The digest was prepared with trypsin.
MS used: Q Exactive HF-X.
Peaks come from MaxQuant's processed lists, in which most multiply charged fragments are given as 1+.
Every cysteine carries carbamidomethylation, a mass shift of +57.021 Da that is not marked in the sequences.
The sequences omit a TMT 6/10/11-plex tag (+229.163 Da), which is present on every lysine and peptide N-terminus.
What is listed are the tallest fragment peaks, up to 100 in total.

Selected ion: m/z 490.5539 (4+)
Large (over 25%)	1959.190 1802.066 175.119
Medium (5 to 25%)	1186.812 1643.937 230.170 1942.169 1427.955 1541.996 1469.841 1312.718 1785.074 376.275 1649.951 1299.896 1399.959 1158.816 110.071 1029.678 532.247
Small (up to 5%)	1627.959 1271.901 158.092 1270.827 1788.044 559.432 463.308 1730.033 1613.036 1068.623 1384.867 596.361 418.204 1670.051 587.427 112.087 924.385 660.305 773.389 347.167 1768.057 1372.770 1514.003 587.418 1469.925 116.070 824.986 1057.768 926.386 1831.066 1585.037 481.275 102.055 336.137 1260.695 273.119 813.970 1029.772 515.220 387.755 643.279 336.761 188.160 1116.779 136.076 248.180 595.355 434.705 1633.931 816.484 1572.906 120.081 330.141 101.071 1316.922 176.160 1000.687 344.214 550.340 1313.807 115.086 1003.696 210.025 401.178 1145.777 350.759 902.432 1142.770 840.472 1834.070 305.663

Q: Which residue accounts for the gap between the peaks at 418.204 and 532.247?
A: The spacing of 114.043 matches asparagine (N), whose residue mass is 114.043.

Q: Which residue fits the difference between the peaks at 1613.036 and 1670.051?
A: Gap of 57.015 observed, consistent with residue mass 57.021 for glycine (G).

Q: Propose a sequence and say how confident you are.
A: KIKELQNAGDR
Probability: 99%

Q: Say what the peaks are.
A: {"1959.19": "precursor", "175.12": "y1", "1186.81": "b4", "230.17": "cleaved tag", "1427.96": "b6", "1542.00": "b7", "1785.07": "b10", "1299.90": "b5", "1399.96": "a6", "1158.82": "a4", "532.25": "y5", "1271.90": "a5", "158.09": "y1-NH3", "559.43": "a1", "1613.04": "b8", "418.20": "y4", "1670.05": "b9", "587.43": "b1", "112.09": "imm R-NH3", "660.31": "y6", "773.39": "y7", "347.17": "y3", "1768.06": "b10-NH3", "1372.77": "y10", "1514.00": "a7", "1057.77": "b3", "1585.04": "a8", "102.06": "imm E", "273.12": "y2-NH3", "1029.77": "a3", "515.22": "y5-NH3", "643.28": "y6-NH3", "330.14": "y3-NH3", "101.07": "imm Q", "401.18": "y4-NH3", "350.76": "b2²⁺", "902.43": "y8"}

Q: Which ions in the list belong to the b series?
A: b1, b2, b3, b4, b5, b6, b7, b8, b9 and b10.